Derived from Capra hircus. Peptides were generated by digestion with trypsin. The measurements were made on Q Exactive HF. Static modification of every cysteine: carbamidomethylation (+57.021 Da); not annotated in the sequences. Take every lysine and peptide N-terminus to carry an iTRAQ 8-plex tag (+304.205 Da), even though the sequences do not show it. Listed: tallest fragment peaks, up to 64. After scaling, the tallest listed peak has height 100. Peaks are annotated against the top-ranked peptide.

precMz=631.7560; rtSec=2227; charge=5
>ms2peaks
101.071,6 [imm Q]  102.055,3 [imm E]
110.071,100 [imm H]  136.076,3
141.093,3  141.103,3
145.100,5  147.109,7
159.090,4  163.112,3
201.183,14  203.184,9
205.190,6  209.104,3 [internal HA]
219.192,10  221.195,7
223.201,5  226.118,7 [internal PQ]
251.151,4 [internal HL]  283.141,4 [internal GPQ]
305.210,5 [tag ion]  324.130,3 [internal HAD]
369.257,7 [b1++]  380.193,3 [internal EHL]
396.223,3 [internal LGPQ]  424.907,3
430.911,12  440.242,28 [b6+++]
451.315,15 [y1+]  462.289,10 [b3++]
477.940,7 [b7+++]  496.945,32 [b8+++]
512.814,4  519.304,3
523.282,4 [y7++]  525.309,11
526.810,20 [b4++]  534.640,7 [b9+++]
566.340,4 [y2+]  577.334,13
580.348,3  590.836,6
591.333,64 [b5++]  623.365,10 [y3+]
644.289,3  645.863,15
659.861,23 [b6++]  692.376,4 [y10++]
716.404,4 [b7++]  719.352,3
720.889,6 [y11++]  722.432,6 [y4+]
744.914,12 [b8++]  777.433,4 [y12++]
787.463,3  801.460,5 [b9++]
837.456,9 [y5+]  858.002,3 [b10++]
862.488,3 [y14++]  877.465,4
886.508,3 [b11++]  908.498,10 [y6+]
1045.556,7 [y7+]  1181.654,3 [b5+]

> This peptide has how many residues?
Residue count: 21.

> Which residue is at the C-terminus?
Lysine, i.e. K.

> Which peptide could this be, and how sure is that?
KGEEEHLGILGPQLHADVGDK 99%

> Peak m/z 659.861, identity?
The peak at m/z 659.861 belongs to b6++, i.e. the first 6 residues (KGEEEH), charge 2+.

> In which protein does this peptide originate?
Ceruloplasmin (CP, A0A452EK60), residues 795 to 815 (shared; other genes: 6).